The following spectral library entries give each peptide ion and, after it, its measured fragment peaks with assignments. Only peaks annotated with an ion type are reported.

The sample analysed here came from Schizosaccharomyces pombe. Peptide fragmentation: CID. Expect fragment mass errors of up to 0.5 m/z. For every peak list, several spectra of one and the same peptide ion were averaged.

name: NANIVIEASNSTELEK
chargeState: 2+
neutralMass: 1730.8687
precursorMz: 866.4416
mz: [389.30,413.20,495.30,500.30,512.20,518.30,608.30,619.40,625.40,706.30,737.40,754.40,803.40,820.40,821.40,825.50,826.40,857.40,889.40,890.40,895.40,907.40,908.50,912.50,913.40,978.40,1026.50,1089.50,1090.40,1107.60,1108.40,1113.40,1196.60,1197.40,1202.60,1203.50,1214.60,1220.50,1221.60,1302.70,1319.60,1320.60,1325.50,1326.50,1343.40,1344.60,1432.60,1456.70,1585.60,1586.70]
intensity: [0.472,0.240,0.177,0.128,0.271,0.295,0.250,0.261,0.305,0.382,0.274,0.267,0.192,0.741,0.152,0.467,0.181,0.410,0.141,0.155,0.196,0.942,0.240,0.370,0.139,0.791,0.158,0.203,0.144,0.970,0.178,0.250,0.188,0.131,0.129,0.137,0.216,1.000,0.162,0.129,0.754,0.179,0.244,0.189,0.990,0.312,0.158,0.338,0.864,0.230]
annotation: ["y3+","b4+","b5-NH3+","y4-H2O+","b5+","y4+","b6-NH3+","y5+","b6+","y6+","b7-NH3+","b7+","y7-NH3+","y7+","y7+ isotope","b8+","b8+ isotope","precursor-H2O++","y8-H2O+","y8-NH3+","b9-NH3+","y8+","y8+ isotope","b9+","b9+ isotope","y9+","b10+","y10-H2O+","y10-H2O+ isotope","y10+","y10+ isotope","b11+","b12-H2O+","b12-H2O+ isotope","y11-H2O+","y11-NH3+","b12+","y11+","y11+ isotope","y12-NH3+","y12+","y12+ isotope","b13-H2O+","b13-H2O+ isotope","b13+","b13+ isotope","y13+","b14+","b15+","b15+ isotope"]
P(correct): 99%

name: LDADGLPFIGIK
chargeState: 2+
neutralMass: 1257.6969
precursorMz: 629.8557
mz: [229.20,317.30,397.20,415.20,430.40,454.20,472.20,515.80,557.30,567.30,568.30,577.40,585.30,586.30,620.90,657.40,674.40,675.40,787.50,788.50,829.40,844.50,845.60,924.50,959.50,960.60,1012.60,1030.60,1031.60,1094.60,1112.50,1113.50]
intensity: [0.048,0.046,0.022,0.067,0.025,0.024,0.047,0.066,0.030,0.141,0.021,0.020,0.322,0.043,0.225,0.022,1.000,0.158,0.072,0.019,0.018,0.209,0.049,0.025,0.121,0.027,0.022,0.172,0.043,0.026,0.070,0.025]
annotation: ["b2+","y3+","b4-H2O+","b4+","y4+","b5-H2O+","b5+","y10++","a6+","b6-H2O+","b6-H2O+ isotope","y5+","b6+","b6+ isotope","precursor-H2O++","y6-NH3+","y6+","y6+ isotope","y7+","y7+ isotope","b8+","y8+","y8+ isotope","b9-H2O+","y9+","y9+ isotope","y10-H2O+","y10+","y10+ isotope","b11-H2O+","b11+","b11+ isotope"]
P(correct): 99%

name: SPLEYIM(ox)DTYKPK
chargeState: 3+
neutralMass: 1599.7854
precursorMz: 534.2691
mz: [185.10,244.20,280.20,298.20,372.30,427.20,449.80,473.10,505.40,588.00,590.30,636.40,643.60,652.50,700.20,703.40,704.40,709.10,728.30,751.40,752.40,757.40,898.40]
intensity: [0.046,0.067,0.071,0.055,0.031,0.090,0.104,0.112,0.605,0.523,0.059,0.067,0.258,0.589,0.105,0.127,0.048,1.000,0.198,0.144,0.052,0.064,0.031]
annotation: ["b2+","y2+","b3-H2O+","b3+","y3+","b4+","y7++","y11+++","y12+++","y9++","b5+","y5+","y10-H2O++","y10++","y11-H2O++ or y11-NH3++","b6+","b6+ isotope","y11++","b12++","y6+","y6+ isotope","y12++","y7+"]
P(correct): 99%